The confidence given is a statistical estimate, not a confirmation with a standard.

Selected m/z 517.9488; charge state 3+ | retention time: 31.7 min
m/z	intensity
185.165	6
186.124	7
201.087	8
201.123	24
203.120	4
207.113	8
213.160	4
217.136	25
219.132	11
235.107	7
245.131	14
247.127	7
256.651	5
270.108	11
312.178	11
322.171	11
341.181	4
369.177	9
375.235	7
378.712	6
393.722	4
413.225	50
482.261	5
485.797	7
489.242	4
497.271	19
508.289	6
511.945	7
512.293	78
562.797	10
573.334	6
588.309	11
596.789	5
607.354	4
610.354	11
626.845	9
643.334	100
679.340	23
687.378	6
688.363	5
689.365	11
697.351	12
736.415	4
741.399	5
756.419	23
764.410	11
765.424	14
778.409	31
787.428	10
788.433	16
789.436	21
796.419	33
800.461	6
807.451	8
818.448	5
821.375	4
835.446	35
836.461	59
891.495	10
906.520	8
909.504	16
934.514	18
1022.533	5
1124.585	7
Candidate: EAVKPGDVLMVTHR
Estimated probability: 99%
PTMs: none
Precursor mass error: +0.4 ppm
Bonds covered: 10 of 13
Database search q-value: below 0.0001
Protein match: Putative ribosomal protein (CTHT_0069890, G0SHG0)
Location: 186-199
Organism: Chaetomium thermophilum
Observed mass: 1550.825 Da
Peaks accounted for: VL-CO internal 185.165; b2 201.087; VT internal 201.123; y3^2 207.113; VL internal 213.160; LM-CO internal 217.136; LM internal 245.131; y4^2 256.651; PGD internal 270.108; y2 312.178; y5^2 322.171; PGDV internal 369.177; y6^2 378.712; y3 413.225; PGDVL internal 482.261; parent-H2O^3 511.945; y4 512.293; y10^2 562.797; y11^2 626.845; y5 643.334; b7-H2O 679.340; b13^2 689.365; b7 697.351; y6 756.419; b8-H2O 778.409; b8 796.419; b9-H2O 891.495; b9 909.504; b10-H2O 1022.533; y10 1124.585
Likely also present: YALVVEQGR (2+, m/z 517.78): b2 235.107; y4 489.242; y5 588.309; y6 687.378; y7 800.461

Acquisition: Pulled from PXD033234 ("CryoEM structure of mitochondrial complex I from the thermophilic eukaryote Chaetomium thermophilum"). The sample derives from Thermochaetoides thermophila. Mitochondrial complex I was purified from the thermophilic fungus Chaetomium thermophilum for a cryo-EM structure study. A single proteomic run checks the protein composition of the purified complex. Conditions of this sample: material: purified mitochondrial complex I. The enzyme used for digestion was trypsin. Peptides were fragmented with HCD and the spectra were recorded on Orbitrap Fusion Lumos.